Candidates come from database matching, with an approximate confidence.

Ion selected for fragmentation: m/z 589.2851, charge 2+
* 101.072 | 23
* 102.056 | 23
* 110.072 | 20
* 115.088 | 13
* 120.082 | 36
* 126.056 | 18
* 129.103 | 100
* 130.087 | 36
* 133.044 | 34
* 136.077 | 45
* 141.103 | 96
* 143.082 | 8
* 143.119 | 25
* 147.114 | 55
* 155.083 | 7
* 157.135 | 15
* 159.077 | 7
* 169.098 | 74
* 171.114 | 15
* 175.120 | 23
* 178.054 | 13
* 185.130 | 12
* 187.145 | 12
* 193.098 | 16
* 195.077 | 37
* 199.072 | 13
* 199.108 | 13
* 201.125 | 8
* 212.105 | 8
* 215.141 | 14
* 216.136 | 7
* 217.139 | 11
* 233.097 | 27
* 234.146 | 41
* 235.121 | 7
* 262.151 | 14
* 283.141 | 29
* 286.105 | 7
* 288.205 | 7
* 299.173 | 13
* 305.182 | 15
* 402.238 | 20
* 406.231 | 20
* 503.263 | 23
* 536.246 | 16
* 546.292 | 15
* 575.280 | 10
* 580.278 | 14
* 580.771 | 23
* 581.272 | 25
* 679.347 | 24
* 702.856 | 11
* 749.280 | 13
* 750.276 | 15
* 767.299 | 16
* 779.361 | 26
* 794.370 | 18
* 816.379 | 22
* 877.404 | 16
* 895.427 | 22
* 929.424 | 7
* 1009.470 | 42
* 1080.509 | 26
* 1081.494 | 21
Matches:
1) PANTN(deam)C(cam)LTASK, very high, 99%
Bond coverage: 9 of 10 | Species: Homo sapiens | Observed mass: 1176.556 Da
Ion assignments: 129.103 = y1-H2O, 130.087 = y1-NH3, 133.044 = Imm-C(cam), 141.103 = a2, 147.114 = y1, 169.098 = b2, 216.136 = y2-H2O, 234.146 = y2, 283.141 = b3, 305.182 = y3, 406.231 = y4, 580.278 = parent-H2O^2+, 580.771 = parent-NH3^2+, 581.272 = parent-NH3^2+ isotope, 679.347 = y6, 794.370 = y7, 877.404 = y8-H2O, 895.427 = y8, 1009.470 = y9, 1080.509 = y10

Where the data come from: The sample material stems from Homo sapiens. Sample conditions: method: Q Exactive, LC-MS/MS. Peptides were fragmented with HCD.